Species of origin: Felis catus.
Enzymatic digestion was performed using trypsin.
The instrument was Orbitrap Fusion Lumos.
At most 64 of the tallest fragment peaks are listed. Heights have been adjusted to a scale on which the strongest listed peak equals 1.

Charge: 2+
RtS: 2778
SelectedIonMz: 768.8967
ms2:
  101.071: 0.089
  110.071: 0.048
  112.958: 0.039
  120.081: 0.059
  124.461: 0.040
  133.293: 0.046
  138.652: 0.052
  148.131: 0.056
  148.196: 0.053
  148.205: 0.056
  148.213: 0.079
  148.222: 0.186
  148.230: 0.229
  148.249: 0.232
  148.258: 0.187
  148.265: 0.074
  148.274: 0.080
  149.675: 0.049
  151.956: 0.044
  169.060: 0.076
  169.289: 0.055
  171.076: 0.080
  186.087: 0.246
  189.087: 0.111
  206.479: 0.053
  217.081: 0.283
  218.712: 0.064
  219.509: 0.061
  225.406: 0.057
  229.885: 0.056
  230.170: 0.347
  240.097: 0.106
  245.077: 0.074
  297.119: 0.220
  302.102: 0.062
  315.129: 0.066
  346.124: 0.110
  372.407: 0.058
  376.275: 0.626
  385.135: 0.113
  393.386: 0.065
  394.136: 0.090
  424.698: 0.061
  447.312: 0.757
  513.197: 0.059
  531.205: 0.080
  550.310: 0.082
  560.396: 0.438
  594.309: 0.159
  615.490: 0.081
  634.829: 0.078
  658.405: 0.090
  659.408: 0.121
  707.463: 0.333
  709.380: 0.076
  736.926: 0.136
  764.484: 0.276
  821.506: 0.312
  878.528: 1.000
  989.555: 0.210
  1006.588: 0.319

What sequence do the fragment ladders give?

The uncharged mass of the precursor at m/z 768.8967 (2+) is 1535.779 Da.

y series, read from the C-terminus, beginning at water plus a proton (19.018):
y1 376.275: +357.257 = K(+229.16)
y2 447.312: +71.037 = A
y3 560.396: +113.084 = L/I
y4 707.463: +147.067 = F
y5 764.484: +57.021 = G
y6 821.506: +57.022 = G
y7 878.528: +57.022 = G
y8 1006.588: +128.060 = Q
What remains between the final y ion and the whole peptide (MH+)? 530.20 = a gap, not read here

Take a proton (1.007) as the start and read the b series from the N-terminus:
b2 217.081: +216.074 = a mass that would fit D + T, or E + S
b3 346.124: +129.043 = E
b5 531.205: +185.081 = a mass that would fit A + N, or G + Q

So far the sequence reads [gap 216.074]E[gap 185.081]QGGGFLAK[TMT6plex], with masses in place of the unread parts. L = Leu or Ile.

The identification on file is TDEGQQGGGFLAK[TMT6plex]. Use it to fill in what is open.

216.074 = TD (calculated 216.075)
185.081 = GQ (calculated 185.080)
The peptide's calculated mass is 1535.778 Da.

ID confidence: secure
Peak assignments: imm(Q) at 101.071 | imm(F) at 120.081 | internal GQ at 186.087 | a2+ at 189.087 | b2+ at 217.081 | intact tag at 230.170 | internal DE at 245.077 | internal EGQ-H2O at 297.119 | internal EGQ at 315.129 | b3+ at 346.124 | y1+ at 376.275 | b4-H2O+ at 385.135 | y2+ at 447.312 | b5-H2O+ at 513.197 | b5+ at 531.205 | y3+ at 560.396 | y4+ at 707.463 | y5+ at 764.484 | y6+ at 821.506 | y7+ at 878.528 | y8-NH3+ at 989.555 | y8+ at 1006.588